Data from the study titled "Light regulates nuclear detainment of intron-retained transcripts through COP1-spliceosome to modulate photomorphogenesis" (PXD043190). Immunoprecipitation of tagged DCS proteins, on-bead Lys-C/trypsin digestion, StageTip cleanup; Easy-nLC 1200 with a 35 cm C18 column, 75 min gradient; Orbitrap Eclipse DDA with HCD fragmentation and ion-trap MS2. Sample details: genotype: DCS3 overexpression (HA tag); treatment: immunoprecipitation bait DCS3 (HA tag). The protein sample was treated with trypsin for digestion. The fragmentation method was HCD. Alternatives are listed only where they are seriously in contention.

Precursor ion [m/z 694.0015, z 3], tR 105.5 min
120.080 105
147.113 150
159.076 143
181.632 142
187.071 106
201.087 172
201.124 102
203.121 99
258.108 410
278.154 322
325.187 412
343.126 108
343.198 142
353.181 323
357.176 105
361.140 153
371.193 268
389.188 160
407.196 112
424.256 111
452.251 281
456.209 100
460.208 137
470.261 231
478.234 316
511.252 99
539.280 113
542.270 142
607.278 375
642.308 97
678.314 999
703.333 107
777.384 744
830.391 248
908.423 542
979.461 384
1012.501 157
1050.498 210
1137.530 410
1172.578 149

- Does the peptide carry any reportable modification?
  The answer is no.

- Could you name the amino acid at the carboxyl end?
  Lysine, i.e. K.

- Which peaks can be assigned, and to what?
  147.11	y(1)
159.08	a(2)
187.07	b(2)
201.09	AE internal
201.12	IS internal
258.11	b(3)
278.15	y(2)
343.20	a(4)
353.18	b(4)-H2O
371.19	b(4)
389.19	y(3)-H2O
407.20	y(3)
452.25	b(5)-H2O
470.26	b(5)
478.23	y(4)
539.28	b(6)-H2O
607.28	y(5)
678.31	y(6)
777.38	y(7)
830.39	b(9)
908.42	y(8)
979.46	y(9)
1012.50	b(11)-H2O
1050.50	y(10)
1137.53	y(11)
1172.58	b(13)

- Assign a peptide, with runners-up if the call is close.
  EGAIVSASDISAAMVAEAEMK (firm, 99%)

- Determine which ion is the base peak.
  m/z 678.314 represents y(6), namely the last 6 residues (AEAEMK), charge 1+.

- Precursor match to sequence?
  The calculated value is m/z 694.0027, and the resulting error is -1.8 ppm.